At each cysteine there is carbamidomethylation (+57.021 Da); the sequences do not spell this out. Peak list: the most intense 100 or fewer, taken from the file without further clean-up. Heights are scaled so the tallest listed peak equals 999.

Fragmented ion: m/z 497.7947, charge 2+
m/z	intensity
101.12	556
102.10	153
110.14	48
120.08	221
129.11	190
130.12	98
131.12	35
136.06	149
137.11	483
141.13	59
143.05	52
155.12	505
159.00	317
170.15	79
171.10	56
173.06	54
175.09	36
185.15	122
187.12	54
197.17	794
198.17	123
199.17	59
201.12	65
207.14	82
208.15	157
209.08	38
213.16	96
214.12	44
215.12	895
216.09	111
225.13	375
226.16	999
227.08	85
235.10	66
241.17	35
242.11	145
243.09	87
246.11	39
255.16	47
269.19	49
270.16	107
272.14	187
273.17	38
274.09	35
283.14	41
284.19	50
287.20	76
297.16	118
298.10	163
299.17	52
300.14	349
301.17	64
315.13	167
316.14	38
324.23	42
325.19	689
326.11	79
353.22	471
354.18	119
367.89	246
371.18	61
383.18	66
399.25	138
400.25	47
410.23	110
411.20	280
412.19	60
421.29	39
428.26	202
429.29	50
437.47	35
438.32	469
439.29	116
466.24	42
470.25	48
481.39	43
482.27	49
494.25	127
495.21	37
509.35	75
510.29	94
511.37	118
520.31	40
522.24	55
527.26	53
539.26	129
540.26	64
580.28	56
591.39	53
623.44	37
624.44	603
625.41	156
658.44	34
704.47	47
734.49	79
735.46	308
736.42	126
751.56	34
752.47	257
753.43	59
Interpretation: ELQWLVAK(+8), probability 99%
PTMs: a heavy SILAC label on K8; Elemental formula: C41[13C]6H75N9[15N]2O12; Bonds covered: 6 of 7; Species: Homo sapiens
Assignments:
y1-18: 137.11
y1: 155.12
imm W: 159.00
y2-18: 208.15
a2: 215.12
b2-18: 225.13
y2: 226.16
b2: 243.09
y3: 325.19
b3-18: 353.22
b3: 371.18
y4-17: 421.29
y4: 438.32
y4 13C: 439.29
b4-18: 539.26
y5: 624.44
y5 13C: 625.41
y6: 752.47
y6 13C: 753.43

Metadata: Organism(s): Homo sapiens. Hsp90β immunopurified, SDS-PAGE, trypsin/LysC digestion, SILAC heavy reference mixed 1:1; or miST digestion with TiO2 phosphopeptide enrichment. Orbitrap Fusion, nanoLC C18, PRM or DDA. Instrument of acquisition: Orbitrap Fusion. Low-resolution MS/MS; allow 0.5 m/z on fragment masses.